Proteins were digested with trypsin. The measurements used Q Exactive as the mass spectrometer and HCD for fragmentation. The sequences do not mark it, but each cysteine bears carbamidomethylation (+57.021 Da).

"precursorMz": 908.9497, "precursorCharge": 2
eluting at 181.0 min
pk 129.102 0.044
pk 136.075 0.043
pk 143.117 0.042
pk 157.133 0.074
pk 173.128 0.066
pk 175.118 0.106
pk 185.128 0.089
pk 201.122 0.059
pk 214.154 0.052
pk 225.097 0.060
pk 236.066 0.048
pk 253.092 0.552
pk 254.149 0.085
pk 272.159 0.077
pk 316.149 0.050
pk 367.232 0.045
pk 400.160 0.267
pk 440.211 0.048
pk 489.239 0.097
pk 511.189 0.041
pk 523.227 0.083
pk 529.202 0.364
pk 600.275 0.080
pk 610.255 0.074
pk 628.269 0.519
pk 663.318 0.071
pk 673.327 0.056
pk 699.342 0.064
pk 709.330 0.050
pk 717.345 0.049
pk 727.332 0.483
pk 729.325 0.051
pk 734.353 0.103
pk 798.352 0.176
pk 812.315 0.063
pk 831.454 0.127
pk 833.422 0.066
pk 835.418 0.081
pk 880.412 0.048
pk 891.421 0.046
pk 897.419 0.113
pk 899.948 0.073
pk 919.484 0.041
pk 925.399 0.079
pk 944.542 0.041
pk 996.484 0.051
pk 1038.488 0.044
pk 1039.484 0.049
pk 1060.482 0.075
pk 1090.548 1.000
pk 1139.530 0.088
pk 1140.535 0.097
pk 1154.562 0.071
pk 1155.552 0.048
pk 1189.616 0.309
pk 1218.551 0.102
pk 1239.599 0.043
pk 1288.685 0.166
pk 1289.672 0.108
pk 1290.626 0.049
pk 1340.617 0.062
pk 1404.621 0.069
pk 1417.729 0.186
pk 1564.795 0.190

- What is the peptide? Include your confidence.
  DHFEVVPLYIDQEGR, probability 0.90

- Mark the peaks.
  1090.548 [y9], 253.092 [b2], 628.269 [b5], 727.332 [b6], 529.202 [b4], 1189.616 [y10], 400.160 [b3], 1564.795 [y13], 1417.729 [y12], 1288.685 [y11], 175.118 [y1], 489.239 [y4], 600.275 [a5], 610.255 [b5-H2O], 699.342 [y6-H2O], 225.097 [a2], 709.330 [b6-H2O], 717.345 [y6], 880.412 [y7], 136.075 [Imm-Y], 511.189 [b4-H2O]

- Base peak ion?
  At m/z 1090.548 the ion is y9, which denotes the last 9 residues (PLYIDQEGR), charge 1+.

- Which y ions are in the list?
  y1, y4, y6, y7, y9, y10, y11, y12 and y13.

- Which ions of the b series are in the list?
  b2, b3, b4, b5 and b6.